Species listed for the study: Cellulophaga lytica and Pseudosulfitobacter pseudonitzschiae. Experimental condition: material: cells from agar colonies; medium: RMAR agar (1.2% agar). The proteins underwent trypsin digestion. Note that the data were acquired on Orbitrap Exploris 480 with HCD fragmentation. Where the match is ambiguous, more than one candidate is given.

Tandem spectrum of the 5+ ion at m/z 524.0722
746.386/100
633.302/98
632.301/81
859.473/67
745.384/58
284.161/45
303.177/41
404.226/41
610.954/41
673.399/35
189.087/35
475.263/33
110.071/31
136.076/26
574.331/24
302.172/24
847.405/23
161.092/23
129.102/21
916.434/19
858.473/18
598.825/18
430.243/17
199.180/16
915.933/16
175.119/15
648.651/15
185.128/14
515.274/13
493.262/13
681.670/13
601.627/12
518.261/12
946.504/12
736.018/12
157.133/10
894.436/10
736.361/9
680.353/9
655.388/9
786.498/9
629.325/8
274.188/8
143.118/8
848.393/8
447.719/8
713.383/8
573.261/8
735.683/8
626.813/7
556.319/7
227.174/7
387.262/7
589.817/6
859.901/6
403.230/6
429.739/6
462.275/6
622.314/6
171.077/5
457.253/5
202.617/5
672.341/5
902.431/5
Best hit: IAVKDADGKETEYSADHIVVATGAR
Confidence: almost certain
Modifications: none
Molecular formula: C112H182N32O40
Explained intensity: 39%
Backbone bonds with an ion: 13 of 24
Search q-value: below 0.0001
Protein: Dihydrolipoyl dehydrogenase (Celly_0193, F0RGK3)
Location: 121-145
Protein's organism: Cellulophaga lytica
Observed mass: 2615.325 Da
Order not shown by the fragments: I1-A2, V3-K4, D5-D7, G8-E12, S14-D16, G23-A24
Fragment annotation:
746.386/100 [none]
633.302/98 [none]
632.301/81 [none]
859.473/67 [none]
745.384/58 [none]
284.161/45 [none]
303.177/41 [y3]
404.226/41 [y4]
610.954/41 [b17+++]
673.399/35 [y7]
189.087/35 [none]
475.263/33 [y5]
110.071/31 [immonium H]
136.076/26 [immonium Y]
574.331/24 [y6]
302.172/24 [none]
847.405/23 [b16++]
161.092/23 [none]
129.102/21 [none]
916.434/19 [b17++ 13C]
858.473/18 [none]
598.825/18 [y12++]
430.243/17 [none]
199.180/16 [none]
915.933/16 [b17++]
175.119/15 [y1]
648.651/15 [b18+++]
185.128/14 [b2]
515.274/13 [none]
493.262/13 [none]
681.670/13 [b19+++]
601.627/12 [none]
518.261/12 [none]
946.504/12 [none]
736.018/12 [y21+++ 13C]
157.133/10 [a2]
894.436/10 [none]
736.361/9 [y14-NH3++]
680.353/9 [y13++]
655.388/9 [y7-H2O]
786.498/9 [none]
629.325/8 [b12++]
274.188/8 [none]
143.118/8 [none]
848.393/8 [none]
447.719/8 [none]
713.383/8 [b7]
573.261/8 [none]
735.683/8 [y21+++]
626.813/7 [none]
556.319/7 [y6-H2O]
227.174/7 [none]
387.262/7 [none]
589.817/6 [y12-H2O++]
859.901/6 [none]
403.230/6 [none]
429.739/6 [none]
462.275/6 [y9++]
622.314/6 [none]
171.077/5 [none]
457.253/5 [y5-H2O]
202.617/5 [y4++]
672.341/5 [none]
902.431/5 [none]
Likely co-fragmented peptide: TSLINDEVR, 2+, precursor 523.78. Ions: b2 189.087, y2 274.188, b3 302.172, y3 403.230, y4 518.261, y5 632.301, y6 745.384, y7 858.473